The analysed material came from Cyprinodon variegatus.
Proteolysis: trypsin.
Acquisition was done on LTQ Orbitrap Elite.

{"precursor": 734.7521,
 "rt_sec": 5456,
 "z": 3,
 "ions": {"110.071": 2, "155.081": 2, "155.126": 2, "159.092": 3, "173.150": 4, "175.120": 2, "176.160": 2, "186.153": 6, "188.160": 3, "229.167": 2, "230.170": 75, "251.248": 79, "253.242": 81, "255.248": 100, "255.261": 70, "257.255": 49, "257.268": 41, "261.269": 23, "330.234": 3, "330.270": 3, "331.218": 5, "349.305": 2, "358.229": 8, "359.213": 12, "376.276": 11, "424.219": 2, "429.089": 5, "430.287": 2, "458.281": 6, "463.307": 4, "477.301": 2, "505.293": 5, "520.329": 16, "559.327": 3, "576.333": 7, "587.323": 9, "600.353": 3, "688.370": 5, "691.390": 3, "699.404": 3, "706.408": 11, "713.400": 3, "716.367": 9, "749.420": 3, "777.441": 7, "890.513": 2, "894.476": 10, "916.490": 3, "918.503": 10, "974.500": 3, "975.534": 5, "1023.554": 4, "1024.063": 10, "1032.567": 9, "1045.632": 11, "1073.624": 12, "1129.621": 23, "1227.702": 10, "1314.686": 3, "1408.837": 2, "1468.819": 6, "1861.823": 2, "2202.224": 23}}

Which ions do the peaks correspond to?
{"imm W": 159.092, "intact tag": 230.170, "a1": 331.218, "b1": 359.213, "y1": 376.276, "a2": 430.287, "b2": 458.281, "y2": 463.307, "y3": 520.329, "a3": 559.327, "b3": 587.323, "a4": 688.370, "y4": 706.408, "b9(2+)": 713.400, "b4": 716.367, "y5": 777.441, "y8": 1032.567, "a5": 1045.632, "b5": 1073.624, "y9": 1129.621, "b7": 1227.702, "prec": 2202.224}

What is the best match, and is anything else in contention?
(+229.16)-EVEEK(+229.16)PGPTAWGSK(+229.16)
ID confidence: almost certain

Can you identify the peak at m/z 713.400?
The annotation at m/z 713.400 is b9(2+), which stands for the first 9 residues (EVEEKPGPT), charge 2+.

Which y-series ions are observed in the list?
y1, y2, y3, y4, y5, y8 and y9.